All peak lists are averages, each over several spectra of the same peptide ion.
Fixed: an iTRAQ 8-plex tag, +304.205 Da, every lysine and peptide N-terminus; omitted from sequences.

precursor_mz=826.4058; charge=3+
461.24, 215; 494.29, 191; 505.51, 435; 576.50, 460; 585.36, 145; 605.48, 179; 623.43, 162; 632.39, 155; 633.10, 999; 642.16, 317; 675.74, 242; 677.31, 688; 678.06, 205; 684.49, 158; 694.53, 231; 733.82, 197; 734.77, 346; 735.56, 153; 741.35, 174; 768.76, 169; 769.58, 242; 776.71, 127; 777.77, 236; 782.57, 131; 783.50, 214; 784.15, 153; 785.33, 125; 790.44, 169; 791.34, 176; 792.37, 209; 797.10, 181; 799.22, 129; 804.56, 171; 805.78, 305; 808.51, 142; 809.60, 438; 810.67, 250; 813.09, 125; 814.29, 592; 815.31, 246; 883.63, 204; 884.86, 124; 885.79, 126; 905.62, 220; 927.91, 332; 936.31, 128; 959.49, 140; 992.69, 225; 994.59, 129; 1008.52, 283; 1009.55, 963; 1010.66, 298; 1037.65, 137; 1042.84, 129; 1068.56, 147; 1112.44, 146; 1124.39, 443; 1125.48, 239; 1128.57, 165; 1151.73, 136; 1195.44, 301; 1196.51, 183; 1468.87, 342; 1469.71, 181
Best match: EGAMVIYTLADPSMAEATM(ox)R - 90%
Chemical formula: C98[13C]7H173N26[15N]O35S3 | Theoretical neutral mass: 2476.1955 Da | Matched intensity: 44% | Protein: Pyruvate, phosphate dikinase regulatory protein 1, chloroplastic (RP1, O49562) | Location: 175-194 | Species: Arabidopsis thaliana | Order not shown by the fragments: E1-V5, T8-L9, S13-M14, A17-R20
Assignments: 494.29 (y4); 623.43 (y5); 694.53 (y6); 1009.55 (y9); 505.51 (y9++); 1124.39 (y10); 1195.44 (y11); 792.37 (b5); 905.62 (b6); 1068.56 (b7); 642.16 (b9++); 1468.87 (b11); 734.77 (b11++); 783.50 (b12++); 927.91 (b15++); 992.69 (b16++); 808.51 (y7-NH3); 1151.73 (b8-H2O); 677.31 (b10++ or y6-NH3); 1010.66 (y9 isotope); 1125.48 (y10 isotope); 1196.51 (y11 isotope); 1469.71 (b11 isotope)

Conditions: Taxon: Arabidopsis thaliana. Tandem mass spectra were obtained by CID. Fragment masses are of low resolution, good to about 0.5 m/z.